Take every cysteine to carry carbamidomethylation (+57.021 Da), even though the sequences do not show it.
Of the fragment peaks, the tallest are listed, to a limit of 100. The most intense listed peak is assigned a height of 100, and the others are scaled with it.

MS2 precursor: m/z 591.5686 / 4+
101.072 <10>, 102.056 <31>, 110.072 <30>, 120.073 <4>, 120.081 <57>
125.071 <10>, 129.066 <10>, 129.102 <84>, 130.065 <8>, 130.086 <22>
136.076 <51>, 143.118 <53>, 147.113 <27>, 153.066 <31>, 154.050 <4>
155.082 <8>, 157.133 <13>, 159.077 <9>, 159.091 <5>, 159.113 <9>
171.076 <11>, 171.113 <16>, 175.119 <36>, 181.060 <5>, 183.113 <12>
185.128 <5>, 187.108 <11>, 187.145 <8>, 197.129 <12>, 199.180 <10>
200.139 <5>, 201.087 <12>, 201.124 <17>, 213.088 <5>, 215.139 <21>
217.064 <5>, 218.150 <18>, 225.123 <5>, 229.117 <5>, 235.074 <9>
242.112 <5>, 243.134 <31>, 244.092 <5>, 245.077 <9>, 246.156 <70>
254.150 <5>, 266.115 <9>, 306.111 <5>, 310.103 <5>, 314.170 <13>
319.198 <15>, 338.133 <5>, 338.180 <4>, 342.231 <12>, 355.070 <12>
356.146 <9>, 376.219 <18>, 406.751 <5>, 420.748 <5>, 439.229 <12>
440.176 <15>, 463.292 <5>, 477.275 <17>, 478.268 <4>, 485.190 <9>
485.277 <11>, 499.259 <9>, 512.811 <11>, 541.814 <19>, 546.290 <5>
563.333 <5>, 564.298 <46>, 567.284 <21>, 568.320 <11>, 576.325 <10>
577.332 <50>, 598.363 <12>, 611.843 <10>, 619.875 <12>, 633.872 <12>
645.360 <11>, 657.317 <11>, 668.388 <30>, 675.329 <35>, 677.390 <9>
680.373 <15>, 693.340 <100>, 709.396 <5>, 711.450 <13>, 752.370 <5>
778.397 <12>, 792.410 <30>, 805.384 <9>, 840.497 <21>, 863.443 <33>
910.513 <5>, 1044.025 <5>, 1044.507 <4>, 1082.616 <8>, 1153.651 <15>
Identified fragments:
  147.113 y1
  218.150 y2
  319.198 y3
  376.219 y4
  564.298 y6
  693.340 y7
  792.410 y8
  863.443 y9
  485.277 b4
  598.363 b5
  711.450 b6
  840.497 b7
  420.748 b7++
  1082.616 b9
  541.814 b9++
  1153.651 b10
  577.332 b10++
  633.872 b11++
  677.390 b12++
  129.102 y1-H2O
  130.086 y1-NH3
  200.139 y2-H2O
  201.124 y2-NH3
  546.290 y6-H2O
  675.329 y7-H2O
  568.320 b10-H2O++
  668.388 b12-H2O++
  306.111 int(SM(ox)A)
  314.170 int(LEA)
  102.056 Imm-E
Top candidate: ARKELLELEALSM(ox)AVESTGTAK
Match probability: 99%
Elemental formula: C100H175N27O36S
Calculated monoisotopic mass: 2362.2414 Da
Precursor mass error: +1.7 ppm
Matched intensity: 44%
Cleavages seen: 16 of 21
From protein: Major vault protein (MVP, Q14764)
Neutral mass: 2362.245 Da

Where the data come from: The specimen is from Homo sapiens. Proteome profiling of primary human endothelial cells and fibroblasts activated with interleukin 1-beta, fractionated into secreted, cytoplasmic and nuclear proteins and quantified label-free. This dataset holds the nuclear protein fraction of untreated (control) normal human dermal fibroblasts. Sample conditions: material: primary fibroblasts; treatment: untreated control; extract: nuclear protein fraction; method: LC-MS/MS Q Exactive, data-dependent, label-free. Proteins were digested with trypsin. Fragmentation was carried out by HCD.